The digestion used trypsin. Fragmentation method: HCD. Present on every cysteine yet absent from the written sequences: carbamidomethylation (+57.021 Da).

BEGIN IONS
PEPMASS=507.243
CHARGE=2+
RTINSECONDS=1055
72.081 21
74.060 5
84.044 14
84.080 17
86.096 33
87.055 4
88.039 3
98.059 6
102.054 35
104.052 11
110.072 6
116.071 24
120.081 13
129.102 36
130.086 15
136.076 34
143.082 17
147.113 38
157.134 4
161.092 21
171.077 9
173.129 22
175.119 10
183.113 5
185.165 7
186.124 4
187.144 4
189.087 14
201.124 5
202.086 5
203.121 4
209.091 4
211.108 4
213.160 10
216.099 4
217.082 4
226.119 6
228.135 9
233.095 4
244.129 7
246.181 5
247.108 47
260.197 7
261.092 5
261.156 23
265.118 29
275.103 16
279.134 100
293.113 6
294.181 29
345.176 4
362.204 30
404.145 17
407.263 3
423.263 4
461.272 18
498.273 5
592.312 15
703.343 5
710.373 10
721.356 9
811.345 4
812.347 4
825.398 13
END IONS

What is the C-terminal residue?
K (lysine).

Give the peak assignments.
m/z 74.060: imm(T)
m/z 84.044: imm(E-H2O)
m/z 84.080: imm(K-NH3)
m/z 86.096: imm(L/I)
m/z 88.039: imm(D)
m/z 102.054: imm(E)
m/z 129.102: y1-H2O
m/z 130.086: y1-NH3
m/z 136.076: imm(Y)
m/z 147.113: y1
m/z 161.092: a2
m/z 171.077: b2-H2O
m/z 189.087: b2
m/z 260.197: y2
m/z 423.263: y3
m/z 710.373: y6
m/z 825.398: y7

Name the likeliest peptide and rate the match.
#1 STDGTEYIK, high